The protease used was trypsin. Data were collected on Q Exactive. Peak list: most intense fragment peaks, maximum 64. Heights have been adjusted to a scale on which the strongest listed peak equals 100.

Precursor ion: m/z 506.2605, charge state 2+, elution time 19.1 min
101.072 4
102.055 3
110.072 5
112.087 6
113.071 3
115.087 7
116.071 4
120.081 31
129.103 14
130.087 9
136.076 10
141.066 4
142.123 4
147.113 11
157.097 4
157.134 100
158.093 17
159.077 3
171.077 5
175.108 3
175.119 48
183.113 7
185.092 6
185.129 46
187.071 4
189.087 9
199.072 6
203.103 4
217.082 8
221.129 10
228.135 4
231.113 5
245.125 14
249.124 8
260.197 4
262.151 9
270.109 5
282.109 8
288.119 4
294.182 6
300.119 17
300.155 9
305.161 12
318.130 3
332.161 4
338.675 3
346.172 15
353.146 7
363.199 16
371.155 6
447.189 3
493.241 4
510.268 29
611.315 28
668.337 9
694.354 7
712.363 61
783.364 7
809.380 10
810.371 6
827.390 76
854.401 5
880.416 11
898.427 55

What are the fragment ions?
Imm-R-NH3 at 112.087, Imm-F at 120.081, a2+ at 157.134, y1-NH3+ at 158.093, internal-AD-CO at 159.077, internal-TS-H2O at 171.077, internal-TT-CO at 175.108, y1+ at 175.119, internal-TT-H2O at 185.092, b2+ at 185.129, internal-AD at 187.071, internal-TS at 189.087, internal-DT-H2O at 199.072, internal-TT at 203.103, internal-DT at 217.082, internal-TF-CO at 221.129, internal-TF-H2O at 231.113, y2-NH3+ at 245.125, internal-TF at 249.124, y2+ at 262.151, internal-ADT-H2O at 270.109, internal-ADT at 288.119, internal-DTT-H2O at 300.119, b3+ at 300.155, internal-DTT at 318.130, y3-NH3+ at 346.172, y3+ at 363.199, y4-NH3+ at 493.241, y4+ at 510.268, y5+ at 611.315, y6-H2O+ at 694.354, y6+ at 712.363, y7-H2O+ at 809.380, y7-NH3+ at 810.371, y7+ at 827.390, y8-H2O+ at 880.416, y8+ at 898.427

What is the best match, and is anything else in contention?
IADTTFTSR
Probability: 99%